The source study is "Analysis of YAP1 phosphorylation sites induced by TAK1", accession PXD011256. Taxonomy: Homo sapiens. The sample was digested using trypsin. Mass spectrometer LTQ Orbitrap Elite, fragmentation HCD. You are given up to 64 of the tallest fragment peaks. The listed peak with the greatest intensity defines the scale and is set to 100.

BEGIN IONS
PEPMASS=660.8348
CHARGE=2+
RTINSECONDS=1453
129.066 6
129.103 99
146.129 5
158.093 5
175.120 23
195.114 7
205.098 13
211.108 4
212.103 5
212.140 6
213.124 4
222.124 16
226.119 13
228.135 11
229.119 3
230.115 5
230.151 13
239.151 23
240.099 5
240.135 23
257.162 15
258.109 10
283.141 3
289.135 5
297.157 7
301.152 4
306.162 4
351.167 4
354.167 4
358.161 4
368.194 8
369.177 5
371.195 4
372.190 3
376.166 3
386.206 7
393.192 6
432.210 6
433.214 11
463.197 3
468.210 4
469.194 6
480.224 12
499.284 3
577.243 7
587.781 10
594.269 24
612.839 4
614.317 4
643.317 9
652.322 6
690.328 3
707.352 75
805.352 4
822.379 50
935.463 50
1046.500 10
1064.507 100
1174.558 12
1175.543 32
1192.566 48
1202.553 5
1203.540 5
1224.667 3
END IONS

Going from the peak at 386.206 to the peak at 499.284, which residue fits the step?
gap=113.078; residue=leucine or isoleucine (L/I); residue mass=113.084

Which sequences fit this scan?
KQELDLNSSMR
How sure: 0.99

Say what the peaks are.
1064.507,y9
707.352,y6
822.379,y7
935.463,y8
1192.566,y10
1175.543,y10-17
594.269,y5
240.135,b2-17
239.151,b2-18
175.120,y1
257.162,b2
480.224,y4
1174.558,y10-18
228.135,LN internal
1046.500,y9-18
258.109,QE internal
587.781,y10-18^2
368.194,b3-18
577.243,y5-17
386.206,b3
652.322,prec-17^2
393.192,y3
230.115,QE-28 internal
158.093,y1-17
289.135,y2-17
240.099,QE-18 internal
369.177,b3-17
614.317,b5
371.195,QEL internal
805.352,y7-17
306.162,y2
358.161,ELD internal
690.328,y6-17
499.284,b4
229.119,LD internal
376.166,y3-17
463.197,y4-17